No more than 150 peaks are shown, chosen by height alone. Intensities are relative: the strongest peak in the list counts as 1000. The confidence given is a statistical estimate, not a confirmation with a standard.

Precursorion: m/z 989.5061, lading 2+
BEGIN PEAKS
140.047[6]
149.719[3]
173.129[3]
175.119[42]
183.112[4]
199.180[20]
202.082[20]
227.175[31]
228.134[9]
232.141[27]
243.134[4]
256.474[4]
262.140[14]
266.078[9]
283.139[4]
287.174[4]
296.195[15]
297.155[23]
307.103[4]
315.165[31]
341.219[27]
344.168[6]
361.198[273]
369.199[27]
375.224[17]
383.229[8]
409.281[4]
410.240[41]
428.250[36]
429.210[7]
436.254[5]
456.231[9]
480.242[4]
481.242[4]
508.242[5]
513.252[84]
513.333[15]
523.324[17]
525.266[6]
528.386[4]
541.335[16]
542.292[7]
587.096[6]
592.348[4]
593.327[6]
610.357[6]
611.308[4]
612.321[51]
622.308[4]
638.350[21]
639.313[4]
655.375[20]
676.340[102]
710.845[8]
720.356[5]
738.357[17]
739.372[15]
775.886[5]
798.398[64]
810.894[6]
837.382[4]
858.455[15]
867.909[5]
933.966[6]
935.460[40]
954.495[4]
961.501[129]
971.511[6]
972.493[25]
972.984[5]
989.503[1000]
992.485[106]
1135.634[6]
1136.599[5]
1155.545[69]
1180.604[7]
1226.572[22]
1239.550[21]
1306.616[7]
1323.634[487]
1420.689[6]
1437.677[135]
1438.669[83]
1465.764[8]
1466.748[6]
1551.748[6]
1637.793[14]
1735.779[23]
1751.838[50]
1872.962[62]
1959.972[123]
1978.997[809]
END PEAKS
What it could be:
#1 LLNSLNPAYGHWVGSHGR, 0.99
Modified residues: none | Theoretical neutral mass: 1976.9969 Da | Share of listed intensity explained: 59% | Bond coverage: 16 of 17 | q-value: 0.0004 | Protein match: Neurexin-4 (NEMVEDRAFT_v1g240263, A7RRW5) | Residues: 563-580 | Precursor neutral mass: 1976.998 Da
Explained peaks: 175.119 is y1; 199.180 is a2; 202.082 is int. NS; 227.175 is b2; 228.134 is int. LN; 232.141 is y2; 283.139 is int. NPA; 297.155 is int. LNS-H2O; 315.165 is int. LNS; 341.219 is b3; 369.199 is y3; 410.240 is b4-H2O; 428.250 is b4; 429.210 is int. NSLN; 456.231 is y4; 513.252 is y5; 523.324 is b5-H2O; 541.335 is b5; 612.321 is y6; 638.350 is b6-NH3; 655.375 is b6; 775.886 is y14++; 798.398 is y7; 810.894 is y15-NH3++; 867.909 is y16-NH3++; 935.460 is y8; 989.503 is precursor++; 992.485 is y9; 1155.545 is y10; 1180.604 is b11; 1226.572 is y11; 1306.616 is y12-NH3; 1323.634 is y12; 1437.677 is y13; 1438.669 is y13 M+1; 1465.764 is b13; 1637.793 is y15; 1751.838 is y16

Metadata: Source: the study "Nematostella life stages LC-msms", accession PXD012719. Biological source: Nematostella vectensis. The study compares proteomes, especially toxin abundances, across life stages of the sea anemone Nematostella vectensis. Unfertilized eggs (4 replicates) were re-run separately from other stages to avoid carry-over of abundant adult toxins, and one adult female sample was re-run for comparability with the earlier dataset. Digestion of the proteins employed trypsin. Which instrument? Q Exactive. Fragment peaks have been charge-reduced to 1+ wherever their charge could be determined.